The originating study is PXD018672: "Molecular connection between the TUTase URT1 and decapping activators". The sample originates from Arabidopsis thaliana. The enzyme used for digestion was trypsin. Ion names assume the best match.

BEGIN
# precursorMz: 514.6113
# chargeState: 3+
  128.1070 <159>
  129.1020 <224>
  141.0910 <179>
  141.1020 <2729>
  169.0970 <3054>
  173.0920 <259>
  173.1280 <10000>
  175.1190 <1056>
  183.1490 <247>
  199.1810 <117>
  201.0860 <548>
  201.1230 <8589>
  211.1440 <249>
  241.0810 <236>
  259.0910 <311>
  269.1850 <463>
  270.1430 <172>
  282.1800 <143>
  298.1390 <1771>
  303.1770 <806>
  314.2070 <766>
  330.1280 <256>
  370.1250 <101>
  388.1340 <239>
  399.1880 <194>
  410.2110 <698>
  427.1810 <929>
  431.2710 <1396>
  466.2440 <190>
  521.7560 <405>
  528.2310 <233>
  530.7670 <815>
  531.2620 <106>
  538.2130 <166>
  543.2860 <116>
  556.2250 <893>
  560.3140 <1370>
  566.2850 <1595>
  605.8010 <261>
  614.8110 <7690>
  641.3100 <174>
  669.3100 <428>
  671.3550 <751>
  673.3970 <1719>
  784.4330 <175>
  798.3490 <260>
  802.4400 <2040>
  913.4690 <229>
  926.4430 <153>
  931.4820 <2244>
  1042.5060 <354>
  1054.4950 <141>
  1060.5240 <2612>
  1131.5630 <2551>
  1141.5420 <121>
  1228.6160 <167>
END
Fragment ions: 175.1190 -> y(1)+; 303.1770 -> y(2)+; 431.2710 -> y(3)+; 560.3140 -> y(4)+; 673.3970 -> y(5)+; 802.4400 -> y(6)+; 931.4820 -> y(7)+; 466.2440 -> y(7)++; 1060.5240 -> y(8)+; 530.7670 -> y(8)++; 1131.5630 -> y(9)+; 566.2850 -> y(9)++; 1228.6160 -> y(10)+; 614.8110 -> y(10)++; 410.2110 -> y(10)+++; 671.3550 -> y(11)++; 201.1230 -> b(2)+; 314.2070 -> b(3)+; 543.2860 -> y(4)-NH3+; 784.4330 -> y(6)-H2O+; 913.4690 -> y(7)-H2O+; 1042.5060 -> y(8)-H2O+; 521.7560 -> y(8)-H2O++; 605.8010 -> y(10)-H2O++; 173.1280 -> a(2)+; 141.1020 -> int PA-CO; 169.0970 -> int PA; 173.0920 -> int AE-CO; 183.1490 -> int IP-CO; 201.0860 -> int AE; 211.1440 -> int IP; 241.0810 -> int EE-H2O; 259.0910 -> int EE; 282.1800 -> int IPA; 298.1390 -> int PAE; 330.1280 -> int AEE; 370.1250 -> int EEE-H2O; 388.1340 -> int EEE; 427.1810 -> int PAEE; 556.2250 -> int PAEEE; 669.3100 -> int PAEEEL
Likeliest peptide: SLIPAEEELEKQR (near certain)
Mods: none
Molecular formula: C66H112N18O24
Monoisotopic mass: 1540.8097 Da
Order not shown by the fragments: S1-L2